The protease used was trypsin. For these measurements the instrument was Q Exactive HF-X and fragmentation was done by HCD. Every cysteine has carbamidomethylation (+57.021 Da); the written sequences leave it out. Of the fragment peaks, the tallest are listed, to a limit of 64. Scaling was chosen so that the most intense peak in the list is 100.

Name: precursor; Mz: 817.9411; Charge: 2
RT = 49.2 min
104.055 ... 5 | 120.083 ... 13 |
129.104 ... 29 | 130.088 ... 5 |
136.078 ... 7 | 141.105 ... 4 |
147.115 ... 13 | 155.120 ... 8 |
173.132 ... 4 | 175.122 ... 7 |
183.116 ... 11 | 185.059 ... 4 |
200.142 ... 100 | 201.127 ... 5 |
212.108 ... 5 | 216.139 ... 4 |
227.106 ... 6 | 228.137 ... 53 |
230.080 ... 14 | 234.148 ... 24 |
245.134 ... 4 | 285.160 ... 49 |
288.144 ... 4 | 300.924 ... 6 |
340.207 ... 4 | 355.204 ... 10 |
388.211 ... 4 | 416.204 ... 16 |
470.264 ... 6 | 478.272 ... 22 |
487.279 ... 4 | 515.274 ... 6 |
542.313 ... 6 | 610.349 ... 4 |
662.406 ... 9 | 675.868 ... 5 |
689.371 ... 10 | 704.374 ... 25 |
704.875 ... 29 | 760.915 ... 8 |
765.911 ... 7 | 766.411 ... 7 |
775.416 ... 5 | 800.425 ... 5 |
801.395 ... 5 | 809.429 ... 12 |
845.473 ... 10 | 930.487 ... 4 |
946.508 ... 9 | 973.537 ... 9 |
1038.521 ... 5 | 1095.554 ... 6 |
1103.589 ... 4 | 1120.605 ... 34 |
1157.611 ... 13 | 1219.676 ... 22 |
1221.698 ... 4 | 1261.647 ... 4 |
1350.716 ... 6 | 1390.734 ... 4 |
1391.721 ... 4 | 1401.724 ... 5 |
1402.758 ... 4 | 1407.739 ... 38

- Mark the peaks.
  147.115 (y_1+ +K) | 234.148 (y_2+ +S) | 478.272 (y_4+ +PF) | 689.371 (y_6+ +PN) | 845.473 (y_7+ +R) | 973.537 (y_8+ +Q) | 1120.605 (y_9+ +F) | 1219.676 (y_10+ +V) | 1350.716 (y_11+ +M) | 675.868 (y_11++) | 1407.739 (y_12+ +G) | 704.374 (y_12++) | 760.915 (y_13++ +I) | 228.137 (b_2+ +NI) | 285.160 (b_3+ +G) | 416.204 (b_4+ +M) | 515.274 (b_5+ +V) | 946.508 (b_8+ +FQR) | 1157.611 (b_10+ +PN) | 1401.724 (b_12+ +PF) | 129.104 (y_1-H2O+) | 130.088 (y_1-NH3+) | 216.139 (y_2-H2O+) | 1103.589 (y_9-NH3+) | 200.142 (a_2+) | 487.279 (a_5+) | 809.429 (prec-NH3++) | 212.108 (internal PN) | 245.134 (internal PF) | 288.144 (internal GMV) | 104.055 (Imm-M) | 120.083 (Imm-F) | 704.875 (y_12++ isotope)

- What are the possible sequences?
  NIGMVFQRPNPFSK
P(correct): 0.99
Competing matches: none close

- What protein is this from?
  Phosphate ABC transporter ATP-binding protein PstB (pstB, A0AAW8RA74, Carnobacterium divergens), residues 90 to 103 (shared; other genes: 1).

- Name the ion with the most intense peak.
  For m/z 200.142, the assignment is a_2+: the first 2 residues (NI), charge 1+, minus CO.

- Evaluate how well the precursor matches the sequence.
  With a calculated m/z of 817.9272, the error comes to +17.0 ppm.